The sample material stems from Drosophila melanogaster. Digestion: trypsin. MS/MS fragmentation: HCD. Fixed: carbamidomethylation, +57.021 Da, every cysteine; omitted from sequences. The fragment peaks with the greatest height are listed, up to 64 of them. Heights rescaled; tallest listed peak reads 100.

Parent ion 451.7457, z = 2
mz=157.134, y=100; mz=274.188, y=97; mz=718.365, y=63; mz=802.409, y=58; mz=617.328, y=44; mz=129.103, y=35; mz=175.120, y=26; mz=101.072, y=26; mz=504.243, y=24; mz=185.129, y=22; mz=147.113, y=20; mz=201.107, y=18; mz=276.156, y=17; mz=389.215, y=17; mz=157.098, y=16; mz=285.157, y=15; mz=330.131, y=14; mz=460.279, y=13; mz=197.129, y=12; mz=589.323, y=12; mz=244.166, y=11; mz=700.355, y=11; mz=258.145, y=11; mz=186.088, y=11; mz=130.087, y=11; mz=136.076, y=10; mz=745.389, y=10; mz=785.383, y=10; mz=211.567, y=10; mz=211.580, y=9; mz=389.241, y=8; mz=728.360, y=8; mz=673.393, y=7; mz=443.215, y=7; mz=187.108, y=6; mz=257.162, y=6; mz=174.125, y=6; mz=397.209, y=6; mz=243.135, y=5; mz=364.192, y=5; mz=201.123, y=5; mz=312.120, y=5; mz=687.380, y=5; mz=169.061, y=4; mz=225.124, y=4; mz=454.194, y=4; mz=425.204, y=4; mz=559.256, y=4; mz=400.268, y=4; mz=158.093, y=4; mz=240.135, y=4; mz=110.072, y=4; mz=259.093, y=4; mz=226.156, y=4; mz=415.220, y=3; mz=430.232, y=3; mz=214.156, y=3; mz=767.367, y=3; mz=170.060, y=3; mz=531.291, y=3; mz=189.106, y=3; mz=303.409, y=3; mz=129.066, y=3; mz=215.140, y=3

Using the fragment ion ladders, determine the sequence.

The precursor's neutral mass is 901.477 Da, given m/z 451.7457 and charge 2+.

y-ion series, C-terminus onward, starting at 19.018 (water plus a proton):
y1 147.113: +128.095 = K
y2 276.156: +129.043 = E
y3 389.241: +113.085 = L/I
y4 460.279: +71.038 = A
y5 589.323: +129.044 = E
y6 718.365: +129.042 = E
Delta mass, final y ion to intact peptide (MH+): 184.12 = a gap that fits A + L/I (order open)

b series | from N-terminus | start H+ (1.007):
b2 185.129: +184.122 = a gap that fits A + L/I (order open)
b4 443.215: +258.086 = a gap consistent with E + E

What the steps support is <184.122>EEALEK; they leave the rest open. Any L could be I.

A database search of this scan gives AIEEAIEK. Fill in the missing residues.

Gap 184.122 -> AI (184.121)
Its calculated mass is 901.476 Da, and the precursor gives 901.477.

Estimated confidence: 99%
What each peak is:
m/z 129.10: y1-H2O
m/z 130.09: y1-NH3
m/z 147.11: y1
m/z 157.13: a2
m/z 185.13: b2
m/z 258.15: y2-H2O
m/z 276.16: y2
m/z 312.12: int. EEA-H2O
m/z 330.13: int. EEA
m/z 389.24: y3
m/z 415.22: a4
m/z 425.20: b4-H2O
m/z 443.22: b4
m/z 460.28: y4
m/z 589.32: y5
m/z 700.36: y6-H2O
m/z 718.37: y6